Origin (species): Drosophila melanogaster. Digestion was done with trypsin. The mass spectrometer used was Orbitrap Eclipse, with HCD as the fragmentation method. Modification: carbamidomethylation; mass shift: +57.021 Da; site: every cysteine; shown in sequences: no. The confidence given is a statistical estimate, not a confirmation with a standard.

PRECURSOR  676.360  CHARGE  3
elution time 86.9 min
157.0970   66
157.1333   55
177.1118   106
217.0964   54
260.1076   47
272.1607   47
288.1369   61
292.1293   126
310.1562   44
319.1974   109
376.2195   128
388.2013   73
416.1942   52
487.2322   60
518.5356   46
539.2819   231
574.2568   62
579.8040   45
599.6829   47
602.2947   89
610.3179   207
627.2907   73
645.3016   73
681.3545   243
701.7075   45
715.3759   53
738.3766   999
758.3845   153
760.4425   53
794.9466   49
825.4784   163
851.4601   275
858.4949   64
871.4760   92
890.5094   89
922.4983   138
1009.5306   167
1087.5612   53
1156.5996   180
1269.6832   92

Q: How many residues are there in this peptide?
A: The peptide is 22 residues long.

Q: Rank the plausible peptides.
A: GVMGAASAIIFSALGAAYGTAK (almost certain, 99%)

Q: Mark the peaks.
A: b2 157.0970, int. MGA 260.1076, int. SAI 272.1607, b3 288.1369, int. AYG 292.1293, y3 319.1974, y4 376.2195, a5 388.2013, b5 416.1942, b6 487.2322, y5 539.2819, y6 610.3179, b8-H2O 627.2907, b8 645.3016, y7 681.3545, y8 738.3766, b9 758.3845, y9 851.4601, b10 871.4760, y10 922.4983, y11 1009.5306, b12-H2O 1087.5612, y12 1156.5996, y13 1269.6832

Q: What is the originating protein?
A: V-type proton ATPase 16 kDa proteolipid subunit c (Vha16-1, P23380), residues 17 to 38.

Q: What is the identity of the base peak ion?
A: The peak at m/z 738.3766 belongs to y8, i.e. the last 8 residues (GAAYGTAK), charge 1+.